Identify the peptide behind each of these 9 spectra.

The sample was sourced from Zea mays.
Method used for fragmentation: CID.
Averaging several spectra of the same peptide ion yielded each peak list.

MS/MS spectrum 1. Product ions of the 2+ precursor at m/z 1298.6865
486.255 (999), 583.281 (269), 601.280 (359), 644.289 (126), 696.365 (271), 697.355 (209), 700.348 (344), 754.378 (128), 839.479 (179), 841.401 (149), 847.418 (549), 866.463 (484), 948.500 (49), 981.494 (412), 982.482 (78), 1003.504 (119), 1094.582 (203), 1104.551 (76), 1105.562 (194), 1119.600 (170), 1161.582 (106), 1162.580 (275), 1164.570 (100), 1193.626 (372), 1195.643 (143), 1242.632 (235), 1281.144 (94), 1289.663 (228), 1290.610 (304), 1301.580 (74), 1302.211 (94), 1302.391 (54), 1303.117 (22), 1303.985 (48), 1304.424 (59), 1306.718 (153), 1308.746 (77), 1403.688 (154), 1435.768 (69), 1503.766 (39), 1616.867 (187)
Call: LPWGELGIDIVIEGTGVFVDGPGAGK
Probability correct: 99%
Also possible: none in contention
Marked peaks:
y_6	486.26
b_5	583.28
y_7	601.28
b_6	696.37
y_8	700.35
y_9	847.42
b_8	866.46
b_9	981.49
b_9+i	982.48
y_11	1003.50
b_10	1094.58
y_12	1104.55
y_13	1161.58
b_11	1193.63
p-H2O^2	1289.66
y_14	1290.61
b_12	1306.72
y_15	1403.69
b_13	1435.77

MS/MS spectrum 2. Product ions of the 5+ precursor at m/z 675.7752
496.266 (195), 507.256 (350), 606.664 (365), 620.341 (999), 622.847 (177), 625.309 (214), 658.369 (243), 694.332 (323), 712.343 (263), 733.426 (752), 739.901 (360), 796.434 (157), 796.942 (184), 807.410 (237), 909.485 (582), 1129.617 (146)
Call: NHGVVLIPEGLVESIPELYALLQEIHGLHGK
Probability correct: 90%
Also possible: none in contention
Marked peaks:
internal-PEGLV	496.27
b_5	507.26
y_16^3	606.66
b_6	620.34
y_11^2	622.85
internal-PEGLVE	625.31
y_12^2	658.37
b_7	733.43
y_13^2	739.90
y_14^2	796.43
y_14^2+i	796.94
y_16^2	909.49
b_11	1129.62

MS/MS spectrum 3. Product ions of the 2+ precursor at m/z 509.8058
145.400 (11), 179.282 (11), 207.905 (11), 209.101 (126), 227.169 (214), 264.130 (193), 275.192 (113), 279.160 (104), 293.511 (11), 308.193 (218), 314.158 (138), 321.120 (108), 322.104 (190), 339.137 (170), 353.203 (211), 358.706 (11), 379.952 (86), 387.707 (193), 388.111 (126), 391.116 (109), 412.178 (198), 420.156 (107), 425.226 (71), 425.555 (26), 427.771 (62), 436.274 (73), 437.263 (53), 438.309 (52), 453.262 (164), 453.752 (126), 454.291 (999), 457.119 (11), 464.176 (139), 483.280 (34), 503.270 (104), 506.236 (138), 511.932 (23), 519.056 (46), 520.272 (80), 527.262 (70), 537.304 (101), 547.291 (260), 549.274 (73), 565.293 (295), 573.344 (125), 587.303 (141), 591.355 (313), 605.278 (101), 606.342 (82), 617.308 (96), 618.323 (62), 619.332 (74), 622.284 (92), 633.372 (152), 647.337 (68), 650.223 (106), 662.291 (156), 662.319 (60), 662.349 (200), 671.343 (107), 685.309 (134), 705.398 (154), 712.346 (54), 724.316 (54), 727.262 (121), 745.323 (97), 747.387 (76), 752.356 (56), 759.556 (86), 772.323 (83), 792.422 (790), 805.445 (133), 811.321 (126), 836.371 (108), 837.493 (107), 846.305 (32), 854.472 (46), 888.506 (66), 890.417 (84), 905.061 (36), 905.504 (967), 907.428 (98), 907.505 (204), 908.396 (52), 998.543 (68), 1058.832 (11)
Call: LLSNHPPIK
Probability correct: 99%
Also possible: none in contention
Marked peaks:
b_2	227.17
internal-PPI	308.19
internal-SNH-H2O	321.12
internal-SNH	339.14
y_6^2	353.20
y_7-H2O^2	387.71
y_4-NH3	437.26
y_8^2	453.26
y_4	454.29
a_5	537.30
b_5-H2O	547.29
b_5	565.29
y_5	591.36
b_6	662.35
y_6	705.40
y_7	792.42
b_8-H2O	854.47
y_8-NH3	888.51
y_8	905.50

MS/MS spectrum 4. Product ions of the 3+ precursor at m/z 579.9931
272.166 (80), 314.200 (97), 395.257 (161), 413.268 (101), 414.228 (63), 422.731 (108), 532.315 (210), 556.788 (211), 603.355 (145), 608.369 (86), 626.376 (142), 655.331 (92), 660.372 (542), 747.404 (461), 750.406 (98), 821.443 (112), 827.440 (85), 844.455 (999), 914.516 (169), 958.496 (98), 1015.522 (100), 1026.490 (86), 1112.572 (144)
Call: LVTVVNPGNPSGAFIPR
Probability correct: 99%
Also possible: none in contention
Marked peaks:
y_2	272.17
b_3	314.20
b_4-H2O	395.26
b_4	413.27
internal-TVVN	414.23
y_8^2	422.73
y_4	532.32
y_11^2	556.79
y_5	603.36
b_6-H2O	608.37
b_6	626.38
y_6	660.37
y_7	747.40
y_8	844.46
y_9	958.50
y_10	1015.52
y_11	1112.57

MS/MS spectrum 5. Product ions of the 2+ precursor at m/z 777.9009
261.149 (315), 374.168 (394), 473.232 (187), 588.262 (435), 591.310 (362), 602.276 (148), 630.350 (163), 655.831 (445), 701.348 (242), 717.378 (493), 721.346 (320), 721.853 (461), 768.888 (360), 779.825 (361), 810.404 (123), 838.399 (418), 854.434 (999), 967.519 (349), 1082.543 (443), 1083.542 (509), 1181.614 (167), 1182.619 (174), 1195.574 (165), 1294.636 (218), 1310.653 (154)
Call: LMEVDIHSGNVVNK
Probability correct: 99%
Also possible: none in contention
Marked peaks:
y_2	261.15
b_3	374.17
b_4	473.23
b_5	588.26
y_11^2	591.31
y_6	630.35
y_12^2	655.83
b_6	701.35
y_7	717.38
y_13^2	721.35
y_13^2+i	721.85
p-H2O^2	768.89
a_7	810.40
b_7	838.40
y_8	854.43
y_9	967.52
y_10	1082.54
y_10+i	1083.54
y_11	1181.61
y_11+i	1182.62
b_11	1195.57
b_12	1294.64
y_12	1310.65

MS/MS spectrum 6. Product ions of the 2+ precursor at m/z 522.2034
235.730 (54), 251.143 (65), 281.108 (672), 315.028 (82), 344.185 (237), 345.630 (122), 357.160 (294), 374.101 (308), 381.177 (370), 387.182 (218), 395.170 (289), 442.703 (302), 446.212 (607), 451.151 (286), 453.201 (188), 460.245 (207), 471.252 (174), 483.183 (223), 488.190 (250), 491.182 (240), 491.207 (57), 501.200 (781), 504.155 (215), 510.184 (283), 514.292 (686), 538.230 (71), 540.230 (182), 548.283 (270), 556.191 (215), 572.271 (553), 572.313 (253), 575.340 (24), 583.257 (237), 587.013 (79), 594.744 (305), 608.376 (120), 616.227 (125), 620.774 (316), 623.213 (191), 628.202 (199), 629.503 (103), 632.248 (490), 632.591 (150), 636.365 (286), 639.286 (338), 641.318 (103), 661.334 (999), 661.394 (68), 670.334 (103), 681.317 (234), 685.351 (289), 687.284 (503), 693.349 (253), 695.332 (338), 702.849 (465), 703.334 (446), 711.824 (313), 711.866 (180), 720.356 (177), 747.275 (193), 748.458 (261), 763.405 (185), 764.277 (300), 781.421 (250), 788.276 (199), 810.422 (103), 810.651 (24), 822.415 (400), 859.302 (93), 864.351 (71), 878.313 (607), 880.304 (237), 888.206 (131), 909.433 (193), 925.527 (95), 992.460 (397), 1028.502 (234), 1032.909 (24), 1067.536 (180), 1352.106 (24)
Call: MPQMSGMDF
Probability correct: 90%
Also possible: none in contention
Marked peaks:
y_2	281.11
b_3	357.16
y_4-H2O	451.15
b_4	488.19
y_5	556.19
b_6	632.25
b_8	878.31

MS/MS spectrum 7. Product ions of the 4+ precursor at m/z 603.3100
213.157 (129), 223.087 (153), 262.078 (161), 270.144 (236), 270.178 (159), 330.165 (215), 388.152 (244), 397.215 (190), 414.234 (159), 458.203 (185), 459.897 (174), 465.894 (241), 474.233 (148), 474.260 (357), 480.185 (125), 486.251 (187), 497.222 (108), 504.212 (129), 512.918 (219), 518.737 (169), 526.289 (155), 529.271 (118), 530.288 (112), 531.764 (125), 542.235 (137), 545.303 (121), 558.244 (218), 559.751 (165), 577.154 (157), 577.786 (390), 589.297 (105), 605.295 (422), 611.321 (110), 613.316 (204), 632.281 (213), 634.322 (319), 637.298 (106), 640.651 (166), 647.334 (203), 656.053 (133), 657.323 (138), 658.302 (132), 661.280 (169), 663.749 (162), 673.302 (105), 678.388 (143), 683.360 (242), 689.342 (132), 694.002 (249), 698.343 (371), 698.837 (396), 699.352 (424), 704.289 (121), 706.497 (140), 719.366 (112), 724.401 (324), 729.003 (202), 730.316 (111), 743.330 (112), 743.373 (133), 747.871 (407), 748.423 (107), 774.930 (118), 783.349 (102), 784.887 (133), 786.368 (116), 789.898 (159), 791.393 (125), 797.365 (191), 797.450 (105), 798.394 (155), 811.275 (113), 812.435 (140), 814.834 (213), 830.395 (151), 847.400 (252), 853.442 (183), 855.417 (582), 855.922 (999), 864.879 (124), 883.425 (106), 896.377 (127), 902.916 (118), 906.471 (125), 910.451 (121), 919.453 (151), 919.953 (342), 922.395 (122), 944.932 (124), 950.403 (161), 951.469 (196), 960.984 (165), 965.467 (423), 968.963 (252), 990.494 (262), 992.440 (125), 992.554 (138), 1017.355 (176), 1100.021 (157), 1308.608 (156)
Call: LVTC(cam)VQNTVELYHELHALDR
Probability correct: 99%
Also possible: none in contention
Marked peaks:
b_2	213.16
internal-TVE	330.17
y_11^3	465.89
b_4	474.23
y_4	474.26
y_5	611.32
y_15^3	613.32
b_6-H2O	683.36
y_11-H2O^2	689.34
y_11^2	698.34
y_11^2+i	698.84
y_6	724.40
y_12^2	747.87
y_13-NH3^2	789.90
b_7-H2O	797.37
y_13^2	798.39
y_7	853.44
y_14^2	855.42
y_14^2+i	855.92
y_15-H2O^2	910.45
y_15^2	919.45
b_16^2	968.96
y_8	990.49

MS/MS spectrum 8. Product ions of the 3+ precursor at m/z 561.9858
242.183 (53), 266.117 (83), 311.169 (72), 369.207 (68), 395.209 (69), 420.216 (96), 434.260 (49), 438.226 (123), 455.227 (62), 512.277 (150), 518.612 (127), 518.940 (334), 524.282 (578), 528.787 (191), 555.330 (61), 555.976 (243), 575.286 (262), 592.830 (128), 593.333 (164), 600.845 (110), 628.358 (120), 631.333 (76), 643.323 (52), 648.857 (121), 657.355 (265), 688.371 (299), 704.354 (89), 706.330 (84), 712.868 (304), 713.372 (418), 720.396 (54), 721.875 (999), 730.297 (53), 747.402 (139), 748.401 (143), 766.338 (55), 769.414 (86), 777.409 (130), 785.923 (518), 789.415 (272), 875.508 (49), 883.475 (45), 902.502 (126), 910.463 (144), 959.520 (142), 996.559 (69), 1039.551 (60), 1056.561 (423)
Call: LKEEKPGLTLHQYK
Probability correct: 99%
Also possible: none in contention
Marked peaks:
b_2	242.18
internal-HQ	266.12
internal-PGLT	369.21
y_6^2	395.21
y_3-H2O	420.22
y_3	438.23
y_13^3	524.28
y_9^2	528.79
b_10^2	555.33
p-H2O^3	555.98
y_4	575.29
y_10^2	592.83
y_10^2+i	593.33
b_5	628.36
y_11^2	657.36
y_5	688.37
y_12-H2O^2	712.87
y_12-NH3^2	713.37
y_12^2	721.88
b_13^2	769.41
y_13-NH3^2	777.41
y_13^2	785.92
y_6	789.42
y_7	902.50
y_8	959.52
b_9	996.56
y_9-NH3	1039.55
y_9	1056.56

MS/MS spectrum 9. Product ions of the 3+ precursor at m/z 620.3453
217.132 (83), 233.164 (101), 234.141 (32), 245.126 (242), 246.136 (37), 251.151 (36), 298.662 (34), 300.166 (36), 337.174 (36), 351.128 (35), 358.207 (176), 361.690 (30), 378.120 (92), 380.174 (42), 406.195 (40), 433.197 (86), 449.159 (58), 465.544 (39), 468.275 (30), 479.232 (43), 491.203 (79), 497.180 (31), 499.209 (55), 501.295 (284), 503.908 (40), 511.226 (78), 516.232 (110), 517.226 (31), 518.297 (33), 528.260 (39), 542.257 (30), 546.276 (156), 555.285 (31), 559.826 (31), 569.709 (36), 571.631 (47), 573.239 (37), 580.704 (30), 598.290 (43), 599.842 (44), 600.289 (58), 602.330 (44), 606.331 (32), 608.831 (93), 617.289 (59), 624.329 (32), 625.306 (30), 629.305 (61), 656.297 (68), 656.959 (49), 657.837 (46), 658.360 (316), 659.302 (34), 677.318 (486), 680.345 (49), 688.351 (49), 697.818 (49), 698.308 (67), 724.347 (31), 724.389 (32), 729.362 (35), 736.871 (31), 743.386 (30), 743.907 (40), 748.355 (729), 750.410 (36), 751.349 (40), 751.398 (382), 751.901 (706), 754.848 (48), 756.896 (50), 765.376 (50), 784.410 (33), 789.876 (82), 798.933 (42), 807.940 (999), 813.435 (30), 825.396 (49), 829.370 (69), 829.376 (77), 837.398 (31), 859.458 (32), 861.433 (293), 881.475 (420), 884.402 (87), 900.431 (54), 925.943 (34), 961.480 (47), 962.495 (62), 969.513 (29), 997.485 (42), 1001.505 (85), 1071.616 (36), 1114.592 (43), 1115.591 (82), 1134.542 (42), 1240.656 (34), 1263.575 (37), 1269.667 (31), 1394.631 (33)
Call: PFLWVVRPDFTPGLSK
Probability correct: 99%
Also possible: none in contention
Marked peaks:
a_2	217.13
y_2	234.14
b_2	245.13
y_5^2	251.15
b_3	358.21
y_5	501.30
y_11^2	608.83
y_12^2	658.36
y_13^2	751.40
b_13^2	756.90
y_14-H2O^2	798.93
y_14^2	807.94
b_14^2	813.44
y_15^2	881.48
y_9	961.48